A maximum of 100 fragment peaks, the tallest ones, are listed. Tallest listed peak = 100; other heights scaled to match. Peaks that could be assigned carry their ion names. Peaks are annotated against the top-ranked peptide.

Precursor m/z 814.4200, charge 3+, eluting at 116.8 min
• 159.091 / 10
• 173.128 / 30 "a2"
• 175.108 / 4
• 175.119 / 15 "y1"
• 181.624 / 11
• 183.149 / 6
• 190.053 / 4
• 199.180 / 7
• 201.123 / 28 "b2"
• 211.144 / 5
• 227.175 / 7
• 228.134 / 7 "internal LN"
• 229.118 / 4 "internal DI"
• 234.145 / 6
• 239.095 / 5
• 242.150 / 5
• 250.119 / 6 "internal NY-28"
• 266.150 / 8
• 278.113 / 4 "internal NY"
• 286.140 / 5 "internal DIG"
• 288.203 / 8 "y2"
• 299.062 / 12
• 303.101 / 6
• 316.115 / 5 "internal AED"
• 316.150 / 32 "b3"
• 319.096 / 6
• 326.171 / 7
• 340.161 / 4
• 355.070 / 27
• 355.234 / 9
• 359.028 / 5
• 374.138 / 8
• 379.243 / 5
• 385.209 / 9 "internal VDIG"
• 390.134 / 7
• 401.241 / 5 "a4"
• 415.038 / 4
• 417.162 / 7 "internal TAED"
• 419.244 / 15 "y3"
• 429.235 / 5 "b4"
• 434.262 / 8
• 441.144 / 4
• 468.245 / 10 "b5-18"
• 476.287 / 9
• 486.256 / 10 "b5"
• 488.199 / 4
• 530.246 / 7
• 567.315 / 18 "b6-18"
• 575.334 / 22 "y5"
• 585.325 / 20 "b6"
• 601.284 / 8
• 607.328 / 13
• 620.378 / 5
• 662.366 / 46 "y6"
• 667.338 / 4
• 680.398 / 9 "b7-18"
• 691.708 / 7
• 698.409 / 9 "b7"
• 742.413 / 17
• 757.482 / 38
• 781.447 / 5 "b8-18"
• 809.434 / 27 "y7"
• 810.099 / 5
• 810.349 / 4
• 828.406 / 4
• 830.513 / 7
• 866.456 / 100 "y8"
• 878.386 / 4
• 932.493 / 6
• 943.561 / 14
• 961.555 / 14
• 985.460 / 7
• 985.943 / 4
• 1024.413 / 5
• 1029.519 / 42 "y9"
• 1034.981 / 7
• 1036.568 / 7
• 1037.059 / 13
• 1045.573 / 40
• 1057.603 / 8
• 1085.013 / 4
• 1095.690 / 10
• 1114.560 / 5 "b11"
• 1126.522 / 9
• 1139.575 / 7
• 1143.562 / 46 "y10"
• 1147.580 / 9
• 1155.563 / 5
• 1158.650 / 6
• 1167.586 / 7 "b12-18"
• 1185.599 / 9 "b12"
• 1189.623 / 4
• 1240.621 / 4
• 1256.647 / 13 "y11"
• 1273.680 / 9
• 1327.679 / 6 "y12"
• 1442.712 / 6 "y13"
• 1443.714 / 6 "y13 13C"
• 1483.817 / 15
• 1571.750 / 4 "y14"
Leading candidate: TVDIGVITAEDALNYGFSGVMLR
Chance of being right: 99%
Formula: C108H173N27O35S
Explained intensity: 53%
Cleavages seen: 19 of 22
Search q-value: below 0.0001
Observed mass: 2440.238 Da

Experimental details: The sample was sourced from Cricetulus griseus. Cells treated briefly with cycloheximide, pelleted, RIPA lysis with sonication, semi-automated SP3 tryptic digestion; nano-LC C18 (50 cm PepMap) 140 min gradient, Orbitrap Eclipse positive-mode DDA with HCD, Orbitrap MS2. Experimental condition: strain: CHO-K1GS (non-antibody producing); material: cell pellet; medium: CD FortiCHO with 4 mM L-glutamine; treatment: cycloheximide before harvest; dose: 100 µg/ml for 5 min; time: 96 h (exponential phase). Digestion was done with trypsin. MS/MS on Orbitrap Eclipse, fragmentation by HCD.